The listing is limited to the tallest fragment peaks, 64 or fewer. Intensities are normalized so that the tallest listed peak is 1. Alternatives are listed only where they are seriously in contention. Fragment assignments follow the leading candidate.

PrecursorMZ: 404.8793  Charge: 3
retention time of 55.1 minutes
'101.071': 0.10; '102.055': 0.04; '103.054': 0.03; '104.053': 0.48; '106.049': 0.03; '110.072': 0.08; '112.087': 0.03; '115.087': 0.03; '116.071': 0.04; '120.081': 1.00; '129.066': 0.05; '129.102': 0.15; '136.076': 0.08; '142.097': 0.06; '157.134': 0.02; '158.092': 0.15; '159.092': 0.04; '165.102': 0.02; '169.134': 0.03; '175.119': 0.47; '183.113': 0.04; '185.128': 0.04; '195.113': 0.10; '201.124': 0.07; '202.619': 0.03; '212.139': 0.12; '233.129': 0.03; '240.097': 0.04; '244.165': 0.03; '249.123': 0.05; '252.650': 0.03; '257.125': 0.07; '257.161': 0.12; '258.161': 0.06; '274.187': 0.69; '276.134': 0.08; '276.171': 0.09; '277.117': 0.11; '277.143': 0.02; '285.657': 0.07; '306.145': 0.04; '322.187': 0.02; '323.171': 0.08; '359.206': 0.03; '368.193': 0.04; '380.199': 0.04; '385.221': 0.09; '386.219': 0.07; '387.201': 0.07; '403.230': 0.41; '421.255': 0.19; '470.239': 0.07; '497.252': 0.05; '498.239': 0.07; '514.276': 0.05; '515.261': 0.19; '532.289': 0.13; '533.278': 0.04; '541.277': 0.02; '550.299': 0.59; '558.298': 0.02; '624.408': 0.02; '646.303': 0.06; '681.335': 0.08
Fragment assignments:
ion	m/z
y1 +R	175.12
y2 +V	274.19
y3 +E	403.23
y4 +F	550.30
y5 +M	681.34
b2 +KF	276.17
b3^2 +Q	202.62
b4 +Q	532.29
y1-17	158.09
y2-17	257.16
y3-18	385.22
y4-17	533.28
b2-18	258.16
b3-18	386.22
b3-17	387.20
b4-18	514.28
b4-17	515.26
b5-17	646.30
int FE-28	249.12
int QQ	257.13
int FQ	276.13
int FE	277.12
immonium Q	101.07
immonium E	102.06
immonium M	104.05
immonium R-17	112.09
immonium F	120.08
Sequence: KFQQMFEVR
Confidence: 99%
PTMs: none
Formula: C55H85N15O14S
Calculated mass: 1211.6121 Da
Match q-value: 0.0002
Protein's organism: Chlamydomonas reinhardtii
Observed mass: 1211.616 Da

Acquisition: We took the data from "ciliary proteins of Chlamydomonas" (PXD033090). Origin (species): Chlamydomonas reinhardtii. The sample: strain: 21gr (CC-1690, mt+); genotype: wild type; material: cilia. The sample was digested using trypsin. Acquisition details: instrument Q Exactive HF, fragmentation HCD.